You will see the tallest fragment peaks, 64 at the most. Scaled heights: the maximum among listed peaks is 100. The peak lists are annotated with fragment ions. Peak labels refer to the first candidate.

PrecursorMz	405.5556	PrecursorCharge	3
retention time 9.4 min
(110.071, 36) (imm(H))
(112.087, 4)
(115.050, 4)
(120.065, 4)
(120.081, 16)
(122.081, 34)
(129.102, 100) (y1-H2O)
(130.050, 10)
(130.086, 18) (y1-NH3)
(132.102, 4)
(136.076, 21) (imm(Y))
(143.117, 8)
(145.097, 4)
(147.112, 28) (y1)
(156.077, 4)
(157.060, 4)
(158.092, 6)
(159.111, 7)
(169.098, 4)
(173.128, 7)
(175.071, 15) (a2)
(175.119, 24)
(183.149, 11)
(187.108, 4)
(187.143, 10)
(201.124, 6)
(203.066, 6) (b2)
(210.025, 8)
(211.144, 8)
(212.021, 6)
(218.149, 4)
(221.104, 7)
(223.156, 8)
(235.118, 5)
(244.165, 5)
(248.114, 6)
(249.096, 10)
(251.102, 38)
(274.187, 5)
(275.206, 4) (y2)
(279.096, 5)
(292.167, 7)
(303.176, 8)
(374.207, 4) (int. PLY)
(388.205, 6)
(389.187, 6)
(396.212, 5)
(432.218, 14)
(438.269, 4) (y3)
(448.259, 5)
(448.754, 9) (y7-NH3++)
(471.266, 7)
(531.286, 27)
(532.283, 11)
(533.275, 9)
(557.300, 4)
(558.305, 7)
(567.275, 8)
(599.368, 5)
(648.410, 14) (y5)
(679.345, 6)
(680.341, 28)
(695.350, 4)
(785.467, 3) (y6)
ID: DSVQHPLYKK
Probability: 99%
Calculated mass: 1213.6455 Da
Backbone bonds with an ion: 6 of 9
Observed mass: 1213.645 Da

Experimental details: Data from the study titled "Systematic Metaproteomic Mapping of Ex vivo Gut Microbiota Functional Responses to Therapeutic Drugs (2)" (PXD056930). Experimental condition: organism: human gut metagenome; material: feces (ex vivo cultured gut microbiota). Protease for the digest: trypsin. Instrument: Orbitrap Exploris 480; fragmentation: HCD.